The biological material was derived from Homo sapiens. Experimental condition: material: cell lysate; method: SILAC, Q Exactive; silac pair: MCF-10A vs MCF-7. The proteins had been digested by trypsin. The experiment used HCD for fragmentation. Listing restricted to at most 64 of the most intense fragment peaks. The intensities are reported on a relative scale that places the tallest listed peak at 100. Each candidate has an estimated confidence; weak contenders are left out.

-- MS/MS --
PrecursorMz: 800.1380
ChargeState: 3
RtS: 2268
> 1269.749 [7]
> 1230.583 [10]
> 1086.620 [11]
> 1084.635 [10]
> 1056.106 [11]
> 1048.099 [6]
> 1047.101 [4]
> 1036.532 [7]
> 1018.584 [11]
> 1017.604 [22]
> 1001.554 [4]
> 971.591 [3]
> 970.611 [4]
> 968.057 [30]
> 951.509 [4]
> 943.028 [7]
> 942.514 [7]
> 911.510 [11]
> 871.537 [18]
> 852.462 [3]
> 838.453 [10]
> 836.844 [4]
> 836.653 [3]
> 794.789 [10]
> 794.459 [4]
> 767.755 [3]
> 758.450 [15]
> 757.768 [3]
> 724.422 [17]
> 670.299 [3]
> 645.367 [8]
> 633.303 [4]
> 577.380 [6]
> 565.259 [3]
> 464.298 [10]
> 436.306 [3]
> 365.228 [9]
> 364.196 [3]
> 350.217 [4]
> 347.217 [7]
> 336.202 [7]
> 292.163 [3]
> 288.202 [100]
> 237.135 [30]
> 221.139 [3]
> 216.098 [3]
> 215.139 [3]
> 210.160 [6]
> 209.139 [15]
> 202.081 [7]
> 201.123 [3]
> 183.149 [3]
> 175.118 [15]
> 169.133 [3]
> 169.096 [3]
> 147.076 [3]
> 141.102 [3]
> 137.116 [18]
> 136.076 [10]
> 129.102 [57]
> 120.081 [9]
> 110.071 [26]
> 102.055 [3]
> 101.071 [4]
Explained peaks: imm. H 110.071; imm. F 120.081; imm. Y 136.076; y1 175.118; int. VH-CO 209.139; b2-H2O 210.160; int. VH 237.135; y2 288.202; int. YK 292.163; int. VHV 336.202; b3-H2O 347.217; int. HVI 350.217; b3 365.228; b4 464.298; b5 577.380; y5 645.367; y18 3+ 724.422; y6 758.450; precursor-NH3 3+ 794.459; precursor-NH3 3+ M+1 794.789; y7 871.537; y15 2+ 911.510; y16 2+ 968.057; y8 970.611; b8 1001.554; y17 2+ 1017.604; b18-H2O 2+ 1047.101; b18 2+ 1056.106; y9 1084.635; y11 1269.749
Ranking: {"KVHVIFNYKGKNVLINKDIR": "99%"}
PTMs: none; Monoisotopic mass: 2397.4009 Da; Intensity explained: 66%; From protein: Calreticulin (CALR, P27797); Position in protein: 143-162; Observed mass: 2397.392 Da; Order not shown by the fragments: K1-V2, F6-Y8, G10-K11, N16-D18